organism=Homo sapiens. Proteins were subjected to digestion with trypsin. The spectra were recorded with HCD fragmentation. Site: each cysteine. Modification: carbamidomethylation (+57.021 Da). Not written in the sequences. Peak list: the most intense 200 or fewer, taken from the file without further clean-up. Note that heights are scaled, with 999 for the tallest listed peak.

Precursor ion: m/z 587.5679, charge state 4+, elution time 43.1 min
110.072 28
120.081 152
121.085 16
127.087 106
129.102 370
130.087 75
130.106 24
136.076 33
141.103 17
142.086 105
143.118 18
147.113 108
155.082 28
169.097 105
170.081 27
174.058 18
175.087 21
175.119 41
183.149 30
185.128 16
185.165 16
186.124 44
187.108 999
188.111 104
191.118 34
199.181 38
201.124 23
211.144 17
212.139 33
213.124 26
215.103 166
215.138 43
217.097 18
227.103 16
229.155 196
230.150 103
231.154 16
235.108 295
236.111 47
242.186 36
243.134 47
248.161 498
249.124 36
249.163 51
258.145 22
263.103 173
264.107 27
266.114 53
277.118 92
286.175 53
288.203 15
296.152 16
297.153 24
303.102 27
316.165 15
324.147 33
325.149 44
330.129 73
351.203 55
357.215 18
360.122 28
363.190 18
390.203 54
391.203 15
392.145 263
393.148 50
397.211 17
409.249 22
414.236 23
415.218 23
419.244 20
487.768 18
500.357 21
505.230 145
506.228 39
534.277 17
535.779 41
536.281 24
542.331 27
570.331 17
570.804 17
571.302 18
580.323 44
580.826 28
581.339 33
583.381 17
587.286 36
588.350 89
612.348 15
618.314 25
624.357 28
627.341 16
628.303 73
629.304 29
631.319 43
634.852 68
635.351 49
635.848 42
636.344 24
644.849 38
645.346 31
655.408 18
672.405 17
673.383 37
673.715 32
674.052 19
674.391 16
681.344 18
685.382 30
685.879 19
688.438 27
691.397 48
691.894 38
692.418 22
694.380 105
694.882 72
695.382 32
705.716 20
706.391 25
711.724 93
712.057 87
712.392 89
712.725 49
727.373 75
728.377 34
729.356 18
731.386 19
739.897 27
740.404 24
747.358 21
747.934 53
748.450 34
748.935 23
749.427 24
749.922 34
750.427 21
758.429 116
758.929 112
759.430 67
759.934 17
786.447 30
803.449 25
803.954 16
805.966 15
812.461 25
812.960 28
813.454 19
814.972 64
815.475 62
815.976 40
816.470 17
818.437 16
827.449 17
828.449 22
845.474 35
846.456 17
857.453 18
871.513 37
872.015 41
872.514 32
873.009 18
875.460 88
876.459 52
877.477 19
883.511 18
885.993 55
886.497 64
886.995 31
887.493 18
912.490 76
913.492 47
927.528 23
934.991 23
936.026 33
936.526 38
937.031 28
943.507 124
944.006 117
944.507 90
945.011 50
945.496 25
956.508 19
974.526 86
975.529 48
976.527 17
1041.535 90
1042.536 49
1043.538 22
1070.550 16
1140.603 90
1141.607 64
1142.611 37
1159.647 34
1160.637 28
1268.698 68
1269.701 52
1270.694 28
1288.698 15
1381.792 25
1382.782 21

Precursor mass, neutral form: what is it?
Applying (m/z − 1.00728) × 4 yields 2346.242 Da.

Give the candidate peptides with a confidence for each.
{"DVDFELIKVEGKVGGRLEDTK": "high, 99%"}

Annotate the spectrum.
mz,ion
120.081,immonium F
121.085,immonium F+i
129.102,y1-18
130.087,y1-17
130.106,y1-18+i
147.113,y1
186.124,int GK
187.108,a2
188.111,a2+i
215.103,b2
215.138,int EL-28
230.150,y2-18
231.154,y2-18+i
235.108,int DF-28
236.111,int DF-28+i
242.186,int IK
243.134,int EL
248.161,y2
249.124,int FE-28
249.163,y2+i
263.103,int DF
264.107,int DF+i
277.118,int FE
330.129,b3
357.215,int KVE
363.190,y3
390.203,int FEL
391.203,int FEL+i
392.145,int DFE
393.148,int DFE+i
414.236,int KVEG
487.768,y9(2+)
505.230,int DFEL
580.323,y11(2+)
580.826,y11(2+)+i
581.339,y16(3+)
624.357,y17(3+)
644.849,y12(2+)
645.346,y12(2+)+i
673.383,y18(3+)
673.715,y18(3+)+i
674.052,y18(3+)+2i
674.391,y18(3+)+3i
685.382,y13-18(2+)
685.879,y13-18(2+)+i
694.380,y13(2+)
694.882,y13(2+)+i
695.382,y13(2+)+2i
711.724,y19(3+)
712.057,y19(3+)+i
712.392,y19(3+)+2i
712.725,y19(3+)+3i
749.427,y14-18(2+)
749.922,y14-17(2+)
750.427,y14-17(2+)+i
758.429,y14(2+)
758.929,y14(2+)+i
759.430,y14(2+)+2i
759.934,y14(2+)+3i
805.966,y15-18(2+)
814.972,y15(2+)
815.475,y15(2+)+i
815.976,y15(2+)+2i
818.437,y7
857.453,y8-18
871.513,y16(2+)
872.015,y16(2+)+i
872.514,y16(2+)+2i
873.009,y16(2+)+3i
875.460,y8
876.459,y8+i
927.528,y17-17(2+)
936.026,y17(2+)
936.526,y17(2+)+i
937.031,y17(2+)+2i
956.508,y9-18
974.526,y9
975.529,y9+i
976.527,y9+2i
1159.647,y11

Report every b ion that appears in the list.
b2 and b3.

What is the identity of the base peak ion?
Identity of m/z 187.108: a2 - the first 2 residues (DV), charge 1+, minus CO.